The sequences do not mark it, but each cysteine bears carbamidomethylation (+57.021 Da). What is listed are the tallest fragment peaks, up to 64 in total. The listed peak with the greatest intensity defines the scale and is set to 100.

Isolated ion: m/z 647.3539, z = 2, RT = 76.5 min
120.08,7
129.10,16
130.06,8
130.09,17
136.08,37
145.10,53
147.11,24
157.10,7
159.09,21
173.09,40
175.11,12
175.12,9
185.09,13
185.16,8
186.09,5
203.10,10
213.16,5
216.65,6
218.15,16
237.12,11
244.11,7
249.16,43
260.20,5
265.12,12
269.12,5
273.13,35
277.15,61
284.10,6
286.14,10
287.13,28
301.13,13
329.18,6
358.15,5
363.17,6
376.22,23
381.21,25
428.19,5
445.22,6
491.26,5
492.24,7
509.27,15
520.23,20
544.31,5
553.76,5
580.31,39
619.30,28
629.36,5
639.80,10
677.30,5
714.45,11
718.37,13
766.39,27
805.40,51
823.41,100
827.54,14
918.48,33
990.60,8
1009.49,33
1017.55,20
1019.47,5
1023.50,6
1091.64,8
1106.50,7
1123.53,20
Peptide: LYVISVVGCGAR (confidence 99%)
Mass error: +1.7 ppm
Intensity explained: 30%
Bond coverage: 7 of 11
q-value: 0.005
Protein: 60s ribosomal protein l23 (A0A0F7SES1)
Organism: Phaffia rhodozyma
Ion assignments: 175.12 [y1+] | 520.23 [y5+] | 619.30 [y6+] | 718.37 [y7+] | 805.40 [y8+] | 918.48 [y9+] | 1017.55 [y10+] | 277.15 [b2+] | 376.22 [b3+] | 249.16 [a2+] | 136.08 [Imm-Y]

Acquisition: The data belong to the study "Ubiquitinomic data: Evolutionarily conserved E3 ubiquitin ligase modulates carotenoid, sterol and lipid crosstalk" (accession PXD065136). The sample derives from Phaffia rhodozyma. Conditions of this sample: strain: CBS 6938; material: cells; time: 12 h culture; extract: K-ε-GG ubiquitin remnant peptide enrichment. Proteins were digested with trypsin. Instrument used: Q Exactive HF-X. Fragmentation used: HCD.